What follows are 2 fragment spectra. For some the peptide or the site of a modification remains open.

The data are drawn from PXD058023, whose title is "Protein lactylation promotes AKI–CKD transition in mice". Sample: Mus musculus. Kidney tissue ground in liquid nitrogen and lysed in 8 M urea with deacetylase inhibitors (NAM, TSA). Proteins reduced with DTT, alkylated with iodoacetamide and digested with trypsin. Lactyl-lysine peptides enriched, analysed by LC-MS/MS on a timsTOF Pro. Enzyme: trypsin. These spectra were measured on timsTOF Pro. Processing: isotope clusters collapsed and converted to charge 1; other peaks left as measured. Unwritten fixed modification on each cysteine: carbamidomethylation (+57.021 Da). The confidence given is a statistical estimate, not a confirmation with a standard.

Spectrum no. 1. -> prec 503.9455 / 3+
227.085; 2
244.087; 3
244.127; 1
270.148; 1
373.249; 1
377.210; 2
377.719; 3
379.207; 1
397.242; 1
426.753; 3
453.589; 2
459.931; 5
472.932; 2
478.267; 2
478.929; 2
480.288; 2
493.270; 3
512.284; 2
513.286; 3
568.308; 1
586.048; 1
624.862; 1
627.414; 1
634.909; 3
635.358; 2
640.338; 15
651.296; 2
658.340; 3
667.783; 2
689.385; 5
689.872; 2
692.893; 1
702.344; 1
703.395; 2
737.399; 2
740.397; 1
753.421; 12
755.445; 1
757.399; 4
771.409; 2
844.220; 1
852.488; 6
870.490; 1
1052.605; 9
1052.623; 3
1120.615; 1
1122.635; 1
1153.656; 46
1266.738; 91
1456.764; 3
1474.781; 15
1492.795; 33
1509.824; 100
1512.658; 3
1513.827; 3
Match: DQLTK(lac)VLQEHVK 75%
Ion assignments: 377.210 -> y6^2, 379.207 -> b6^2, 426.753 -> y7^2, 512.284 -> y4, 624.862 -> y10-H2O^2, 640.338 -> y5, 658.340 -> b5, 689.385 -> y11-NH3^2, 753.421 -> y6, 757.399 -> b6, 852.488 -> y7, 870.490 -> b7, 1052.605 -> y8, 1153.656 -> y9, 1266.738 -> y10, 1509.824 -> precursor

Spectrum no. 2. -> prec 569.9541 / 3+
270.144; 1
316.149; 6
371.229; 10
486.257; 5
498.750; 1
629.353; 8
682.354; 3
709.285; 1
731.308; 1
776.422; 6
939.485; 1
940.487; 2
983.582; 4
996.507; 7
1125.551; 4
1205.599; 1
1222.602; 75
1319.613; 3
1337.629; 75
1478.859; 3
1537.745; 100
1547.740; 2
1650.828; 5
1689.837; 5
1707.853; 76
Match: GIK(lac)DPEGYFHFIGR 75%
Ion assignments: 316.149 -> internal K(lac)D, 371.229 -> b3, 486.257 -> b4, 629.353 -> y5, 776.422 -> y6, 939.485 -> y7, 996.507 -> y8, 1125.551 -> y9, 1222.602 -> y10, 1319.613 -> y11-H2O, 1337.629 -> y11, 1537.745 -> y12, 1650.828 -> y13, 1707.853 -> precursor